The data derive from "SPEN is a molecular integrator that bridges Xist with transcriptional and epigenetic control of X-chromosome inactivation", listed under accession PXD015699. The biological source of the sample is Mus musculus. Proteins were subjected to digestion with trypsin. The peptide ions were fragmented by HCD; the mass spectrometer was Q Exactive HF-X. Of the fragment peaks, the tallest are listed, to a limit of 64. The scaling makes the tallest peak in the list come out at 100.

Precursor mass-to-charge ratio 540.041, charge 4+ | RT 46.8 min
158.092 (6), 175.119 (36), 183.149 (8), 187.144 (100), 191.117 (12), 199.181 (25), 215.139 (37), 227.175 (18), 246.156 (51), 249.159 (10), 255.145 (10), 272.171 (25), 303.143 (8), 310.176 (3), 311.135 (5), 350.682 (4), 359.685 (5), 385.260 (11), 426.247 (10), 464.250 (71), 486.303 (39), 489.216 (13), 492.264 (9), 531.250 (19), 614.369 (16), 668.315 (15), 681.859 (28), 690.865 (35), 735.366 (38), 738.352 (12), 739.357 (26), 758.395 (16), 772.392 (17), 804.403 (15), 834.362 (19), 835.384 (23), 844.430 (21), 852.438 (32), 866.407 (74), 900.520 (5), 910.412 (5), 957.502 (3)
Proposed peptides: {"GRGLEEEPRGVISYQTLPR": 0.90}
Chemical formula: C93H153N29O30
Calculated mass: 2156.1338 Da
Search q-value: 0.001
Protein's organism: Mus musculus
Order not shown by the fragments: G1-S13
Labelled peaks: 158.092 y1-NH3 | 175.119 y1 | 255.145 y2-NH3 | 272.171 y2 | 385.260 y3 | 486.303 y4 | 614.369 y5 | 681.859 b13-H2O++ | 690.865 b13++ | 772.392 b14++